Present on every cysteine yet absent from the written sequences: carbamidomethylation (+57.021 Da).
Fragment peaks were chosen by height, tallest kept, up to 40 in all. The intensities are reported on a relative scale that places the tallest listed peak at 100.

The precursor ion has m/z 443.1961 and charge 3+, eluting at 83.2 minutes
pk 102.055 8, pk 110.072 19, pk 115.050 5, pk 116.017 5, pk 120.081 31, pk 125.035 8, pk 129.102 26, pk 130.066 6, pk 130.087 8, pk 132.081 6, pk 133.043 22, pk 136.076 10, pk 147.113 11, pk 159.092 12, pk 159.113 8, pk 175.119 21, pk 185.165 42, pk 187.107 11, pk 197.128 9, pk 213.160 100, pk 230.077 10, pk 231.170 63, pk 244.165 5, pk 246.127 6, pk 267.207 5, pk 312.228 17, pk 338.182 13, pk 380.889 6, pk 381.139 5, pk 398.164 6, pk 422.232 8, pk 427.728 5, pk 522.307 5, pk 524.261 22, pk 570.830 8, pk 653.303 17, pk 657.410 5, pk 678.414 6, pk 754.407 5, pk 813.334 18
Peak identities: 102.055: immonium E, 115.050: b2, 133.043: immonium C(cam), 136.076: immonium Y, 159.092: immonium W, 175.119: y1, 230.077: b3, 338.182: y2, 398.164: b5-18, 524.261: y3, 653.303: y4, 813.334: y5
Assignment: GGDVSVCEWYR, firm
Modifications: only the fixed ones
Elemental formula: C57H82N16O19S
Monoisotopic mass: 1326.5663 Da
Intensity explained: 27%
Backbone bonds with an ion: 7 of 10
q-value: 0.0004
Species: Mus musculus
Order taken from the database: V4-V6

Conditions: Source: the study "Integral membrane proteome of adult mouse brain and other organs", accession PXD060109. The sample was obtained from Mus musculus. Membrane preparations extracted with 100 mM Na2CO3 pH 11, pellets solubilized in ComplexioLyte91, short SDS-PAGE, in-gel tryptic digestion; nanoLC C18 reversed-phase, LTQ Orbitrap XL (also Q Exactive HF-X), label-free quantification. The sample: genotype: wild type; material: heart; extract: integral membrane fraction (carbonate-extracted); time: adult. The peptides result from digestion with trypsin.